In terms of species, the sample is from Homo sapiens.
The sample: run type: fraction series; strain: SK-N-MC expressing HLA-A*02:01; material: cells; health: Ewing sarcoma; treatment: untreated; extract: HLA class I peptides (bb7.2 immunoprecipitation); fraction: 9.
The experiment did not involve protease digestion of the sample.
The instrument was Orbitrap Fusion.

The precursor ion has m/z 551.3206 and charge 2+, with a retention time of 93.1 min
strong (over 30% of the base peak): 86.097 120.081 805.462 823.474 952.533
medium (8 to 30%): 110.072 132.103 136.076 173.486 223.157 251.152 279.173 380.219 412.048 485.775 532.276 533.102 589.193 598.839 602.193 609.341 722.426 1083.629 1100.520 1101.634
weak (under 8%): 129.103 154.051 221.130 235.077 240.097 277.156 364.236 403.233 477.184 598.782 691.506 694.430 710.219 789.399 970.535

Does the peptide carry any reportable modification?
None to report.

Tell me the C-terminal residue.
Leucine or isoleucine [L/I].

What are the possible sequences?
HLLTSGLTFL
Estimated probability: 0.99
Other possibilities: none

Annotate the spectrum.
132.103 (y1), 279.173 (y2), 380.219 (y3), 251.152 (b2), 364.236 (b3), 609.341 (b6), 722.426 (b7), 823.474 (b8), 970.535 (b9), 485.775 (b9^2), 805.462 (b8-18), 403.233 (b8-18^2), 952.533 (b9-18), 223.157 (a2), 694.430 (a7), 1101.634 (prec), 86.097 (Imm-L/I), 110.072 (Imm-H), 120.081 (Imm-F)